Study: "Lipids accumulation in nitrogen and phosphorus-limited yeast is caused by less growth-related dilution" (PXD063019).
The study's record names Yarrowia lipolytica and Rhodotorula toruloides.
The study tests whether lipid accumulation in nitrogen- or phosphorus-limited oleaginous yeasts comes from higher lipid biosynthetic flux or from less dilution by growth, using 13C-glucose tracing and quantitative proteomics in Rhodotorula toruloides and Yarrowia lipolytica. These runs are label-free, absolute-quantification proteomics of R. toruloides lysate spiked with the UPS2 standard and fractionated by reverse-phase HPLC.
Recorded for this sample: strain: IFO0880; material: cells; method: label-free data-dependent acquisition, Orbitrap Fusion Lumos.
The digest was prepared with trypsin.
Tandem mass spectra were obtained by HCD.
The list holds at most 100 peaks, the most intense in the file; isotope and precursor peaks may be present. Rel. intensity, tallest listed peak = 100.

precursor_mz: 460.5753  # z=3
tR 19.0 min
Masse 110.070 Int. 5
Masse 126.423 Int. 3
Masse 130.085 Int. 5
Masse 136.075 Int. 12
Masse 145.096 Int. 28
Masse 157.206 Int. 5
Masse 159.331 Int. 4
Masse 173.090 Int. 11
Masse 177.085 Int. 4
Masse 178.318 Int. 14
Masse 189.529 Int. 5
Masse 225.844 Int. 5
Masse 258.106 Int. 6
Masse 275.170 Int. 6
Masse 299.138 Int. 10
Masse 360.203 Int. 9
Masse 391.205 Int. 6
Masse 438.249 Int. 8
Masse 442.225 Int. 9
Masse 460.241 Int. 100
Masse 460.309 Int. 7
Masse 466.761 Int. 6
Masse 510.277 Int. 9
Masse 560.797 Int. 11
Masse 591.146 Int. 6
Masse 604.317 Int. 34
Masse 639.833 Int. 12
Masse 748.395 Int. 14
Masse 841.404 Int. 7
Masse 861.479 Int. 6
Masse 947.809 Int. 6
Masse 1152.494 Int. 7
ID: TASTSALTTRN[Deamidated]GAK - strong
Bond coverage: 8 of 13
Labelled peaks: y12^2 (604.32), a2 (145.10), y7 (748.40), y13^2 (639.83), b2 (173.09), y11^2 (560.80), y10^2 (510.28), y8 (861.48), y9^2 (466.76), y3 (275.17), y1-17 (130.09)